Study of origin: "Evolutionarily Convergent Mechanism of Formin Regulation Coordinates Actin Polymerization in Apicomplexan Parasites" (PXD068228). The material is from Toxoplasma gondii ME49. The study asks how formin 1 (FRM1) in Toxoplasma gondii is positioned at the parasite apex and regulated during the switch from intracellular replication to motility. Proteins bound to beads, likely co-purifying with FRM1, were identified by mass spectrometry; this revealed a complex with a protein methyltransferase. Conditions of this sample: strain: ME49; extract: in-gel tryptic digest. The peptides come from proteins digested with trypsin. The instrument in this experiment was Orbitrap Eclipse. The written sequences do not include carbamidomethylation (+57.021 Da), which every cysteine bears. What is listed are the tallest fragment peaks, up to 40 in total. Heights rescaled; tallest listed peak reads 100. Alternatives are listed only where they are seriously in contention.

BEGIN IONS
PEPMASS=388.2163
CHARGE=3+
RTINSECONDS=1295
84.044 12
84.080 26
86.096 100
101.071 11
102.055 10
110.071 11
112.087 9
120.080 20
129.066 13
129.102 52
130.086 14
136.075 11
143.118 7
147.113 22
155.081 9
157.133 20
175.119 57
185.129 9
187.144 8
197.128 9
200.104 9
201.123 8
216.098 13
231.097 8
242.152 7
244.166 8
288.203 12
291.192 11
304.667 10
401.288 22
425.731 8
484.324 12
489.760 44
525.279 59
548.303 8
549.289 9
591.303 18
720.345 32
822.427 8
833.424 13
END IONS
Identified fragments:
| m/z | ion |
|---|---|
| 86.096 | immonium L/I |
| 525.279 | y9^2 |
| 175.119 | y1 |
| 489.760 | y8^2 |
| 720.345 | y5-NH3 |
| 157.133 | a2 |
| 591.303 | y4-NH3 |
| 833.424 | y6-NH3 |
| 129.066 | AG internal |
| 84.044 | immonium E-H2O |
| 101.071 | AG-CO internal |
| 136.075 | immonium Y |
| 304.667 | y4^2 |
| 102.055 | immonium E |
| 112.087 | immonium R-NH3 |
| 200.104 | AGA internal |
| 185.129 | b2 |
| 425.731 | y6^2 |
| 242.152 | b3 |
Candidate sequences: {"IAGALENYRR": "confident, 99%"}
Mass error: +1.4 ppm
Intensity explained: 60%
From protein: Uncharacterized protein (TGME49_297460, S8GJX1)
Order taken from the database: L5-E6, N7-R9